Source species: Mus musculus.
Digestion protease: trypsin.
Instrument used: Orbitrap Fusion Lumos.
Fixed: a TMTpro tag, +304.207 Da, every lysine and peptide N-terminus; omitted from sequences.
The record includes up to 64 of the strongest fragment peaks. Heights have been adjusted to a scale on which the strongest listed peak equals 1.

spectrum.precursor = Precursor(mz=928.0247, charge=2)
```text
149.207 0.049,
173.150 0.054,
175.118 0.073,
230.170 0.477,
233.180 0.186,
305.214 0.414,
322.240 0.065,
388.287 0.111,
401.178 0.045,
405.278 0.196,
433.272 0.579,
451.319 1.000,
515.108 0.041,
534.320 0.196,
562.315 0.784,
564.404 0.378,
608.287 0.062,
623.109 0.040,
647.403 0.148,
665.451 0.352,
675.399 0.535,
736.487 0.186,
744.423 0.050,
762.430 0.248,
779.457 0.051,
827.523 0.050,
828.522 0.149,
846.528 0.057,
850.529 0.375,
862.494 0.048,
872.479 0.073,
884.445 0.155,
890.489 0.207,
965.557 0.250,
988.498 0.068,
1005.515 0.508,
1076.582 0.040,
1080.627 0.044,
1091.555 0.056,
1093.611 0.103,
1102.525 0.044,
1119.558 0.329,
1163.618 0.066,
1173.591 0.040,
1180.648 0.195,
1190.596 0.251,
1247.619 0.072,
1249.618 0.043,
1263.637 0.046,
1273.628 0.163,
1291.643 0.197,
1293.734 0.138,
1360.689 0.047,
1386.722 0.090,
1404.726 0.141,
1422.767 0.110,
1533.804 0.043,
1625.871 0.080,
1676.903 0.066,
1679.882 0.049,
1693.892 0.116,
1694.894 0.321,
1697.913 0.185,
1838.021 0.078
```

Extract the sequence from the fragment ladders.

The precursor m/z of 928.0247 at charge 2+ translates to a neutral mass of 1854.035 Da.

We read the y series from the C-terminus, starting from water plus a proton (19.018):
y1 451.319: +432.301 = K(+304.21)
y2 564.404: +113.085 = L/I
y3 665.451: +101.047 = T
y4 736.487: +71.036 = A
y5 850.529: +114.042 = N
y6 965.557: +115.028 = D
y7 1093.611: +128.054 = Q
y8 1180.648: +87.037 = S
y9 1293.734: +113.086 = L/I
y10 1422.767: +129.033 = E
Interval from the last y ion to the full peptide (MH+): 432.28 = Q with the terminal +304.21

For the b series, read from the N-terminus and start from a proton (1.007):
b1 433.272: +432.265 = Q with the terminal +304.21
b2 562.315: +129.043 = E
b3 675.399: +113.084 = L/I
b4 762.430: +87.031 = S
b5 890.489: +128.059 = Q
b6 1005.515: +115.026 = D
b7 1119.558: +114.043 = N
b8 1190.596: +71.038 = A
b9 1291.643: +101.047 = T
b10 1404.726: +113.083 = L/I
Going from the last b ion to the whole peptide (MH+ minus water): 432.31 = K(+304.21)

The spectrum is assigned to QELSQDNATLK, calculated mass 1854.034 Da. Telling L from I takes more than these masses.

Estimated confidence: secure
Fragment ions: 305.214 -> intact tag, 405.278 -> a1, 433.272 -> b1, 451.319 -> y1, 534.320 -> a2, 562.315 -> b2, 564.404 -> y2, 647.403 -> a3, 665.451 -> y3, 675.399 -> b3, 736.487 -> y4, 744.423 -> b4-H2O, 762.430 -> b4, 850.529 -> y5, 862.494 -> a5, 872.479 -> b5-H2O, 890.489 -> b5, 965.557 -> y6, 1005.515 -> b6, 1076.582 -> y7-NH3, 1093.611 -> y7, 1102.525 -> b7-NH3, 1119.558 -> b7, 1163.618 -> y8-NH3, 1180.648 -> y8, 1190.596 -> b8, 1273.628 -> b9-H2O, 1291.643 -> b9, 1293.734 -> y9, 1386.722 -> b10-H2O, 1404.726 -> b10, 1422.767 -> y10